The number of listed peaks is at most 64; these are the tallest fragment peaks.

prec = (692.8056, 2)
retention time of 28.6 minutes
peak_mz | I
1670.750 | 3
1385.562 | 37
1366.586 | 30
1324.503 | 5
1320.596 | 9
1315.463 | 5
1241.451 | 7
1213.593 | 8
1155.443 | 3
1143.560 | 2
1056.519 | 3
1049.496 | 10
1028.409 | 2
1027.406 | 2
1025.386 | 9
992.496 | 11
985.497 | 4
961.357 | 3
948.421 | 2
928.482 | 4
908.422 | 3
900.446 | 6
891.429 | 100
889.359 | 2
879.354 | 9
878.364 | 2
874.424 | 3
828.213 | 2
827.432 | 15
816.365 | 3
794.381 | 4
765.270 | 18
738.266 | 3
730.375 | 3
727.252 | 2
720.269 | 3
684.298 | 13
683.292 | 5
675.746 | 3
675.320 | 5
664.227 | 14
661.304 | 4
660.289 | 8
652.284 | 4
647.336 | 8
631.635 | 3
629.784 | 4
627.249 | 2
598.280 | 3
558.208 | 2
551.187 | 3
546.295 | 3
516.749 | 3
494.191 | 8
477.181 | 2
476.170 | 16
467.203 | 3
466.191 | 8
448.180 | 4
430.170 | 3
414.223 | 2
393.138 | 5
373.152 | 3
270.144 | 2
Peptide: N[Deamidated]GYGTPM[Oxidation]TSNAVR, probability 95%
Modifications: deamidation on N1 and oxidation on M7
Theoretical neutral mass: 1383.6089 Da
Mass error: -8.8 ppm
Explained intensity: 47%
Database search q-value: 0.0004
Protein: Junctional adhesion molecule A (F11R, Q9Y624)
Location: 216-228
Peak assignments:
- 393.138: b4
- 466.191: a5
- 476.170: b5-H2O
- 494.191: b5
- 516.749: y10-NH3++
- 546.295: y5
- 598.280: y11-NH3++
- 647.336: y6
- 684.298: precursor-NH3++
- 720.269: b7-H2O
- 730.375: y7-CH4SO
- 738.266: b7
- 794.381: y7
- 827.432: y8-CH4SO
- 874.424: y8-NH3
- 891.429: y8
- 928.482: y9-CH4SO
- 985.497: y10-CH4SO
- 992.496: y9
- 1049.496: y10

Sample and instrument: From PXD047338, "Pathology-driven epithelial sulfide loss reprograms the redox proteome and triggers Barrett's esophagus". Material from Homo sapiens was analysed. The protease used was trypsin. Recorded on timsTOF Pro 2.